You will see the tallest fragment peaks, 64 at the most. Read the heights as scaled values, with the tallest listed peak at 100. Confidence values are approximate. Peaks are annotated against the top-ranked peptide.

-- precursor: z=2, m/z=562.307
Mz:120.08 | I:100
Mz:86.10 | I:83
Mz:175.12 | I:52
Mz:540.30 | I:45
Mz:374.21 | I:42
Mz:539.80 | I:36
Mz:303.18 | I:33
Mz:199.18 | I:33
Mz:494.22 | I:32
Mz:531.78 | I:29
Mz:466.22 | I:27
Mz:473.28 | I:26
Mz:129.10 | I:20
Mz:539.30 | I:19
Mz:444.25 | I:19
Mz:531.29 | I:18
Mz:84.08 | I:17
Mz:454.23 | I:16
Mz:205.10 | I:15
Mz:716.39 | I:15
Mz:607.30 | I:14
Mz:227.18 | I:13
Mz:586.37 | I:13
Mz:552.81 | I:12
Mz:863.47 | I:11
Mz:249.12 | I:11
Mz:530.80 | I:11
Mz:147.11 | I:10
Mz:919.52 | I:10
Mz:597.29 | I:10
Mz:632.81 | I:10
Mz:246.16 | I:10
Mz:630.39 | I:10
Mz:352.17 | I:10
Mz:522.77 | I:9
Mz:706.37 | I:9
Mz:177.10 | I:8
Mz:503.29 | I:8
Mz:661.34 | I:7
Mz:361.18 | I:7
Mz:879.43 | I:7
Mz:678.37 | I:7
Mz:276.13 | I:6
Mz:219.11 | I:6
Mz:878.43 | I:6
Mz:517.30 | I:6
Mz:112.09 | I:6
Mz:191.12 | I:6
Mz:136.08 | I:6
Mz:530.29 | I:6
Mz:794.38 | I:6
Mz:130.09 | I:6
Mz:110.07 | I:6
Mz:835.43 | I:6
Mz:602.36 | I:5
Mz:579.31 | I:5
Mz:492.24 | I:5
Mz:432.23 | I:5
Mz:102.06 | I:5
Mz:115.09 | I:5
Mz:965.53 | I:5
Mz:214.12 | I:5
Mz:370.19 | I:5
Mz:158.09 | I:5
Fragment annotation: y1 = 175.12, y2 = 246.16, y6 = 630.39, b2 = 227.18, b4 = 494.22, b5 = 607.30, b6 = 706.37, y1-NH3 = 158.09, y8-H2O = 879.43, a2 = 199.18, a4 = 466.22, a5 = 579.31, a6 = 678.37, imm. L/I = 86.10, imm. R-NH3 = 112.09
Best hit: LLNEIVATAR plus an aluminium ion in place of three protons (+23.958 Da), site not determined
Chance of being right: 90%
From protein: Spore peptidoglycan hydrolase (BATR1942_18690, A0ABN3ZFU9) | Residues: 191-200 | Precursor neutral mass: 1122.599 Da

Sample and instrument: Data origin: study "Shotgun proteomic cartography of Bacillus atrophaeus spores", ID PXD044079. Sampled organism(s): Bacillus atrophaeus ATCC 9372. The sample: strain: ATCC 9372; material: spores; extract: SDS-PAGE single band, trypsin digest. Enzyme used for proteolysis: trypsin. Instrument: Q Exactive HF.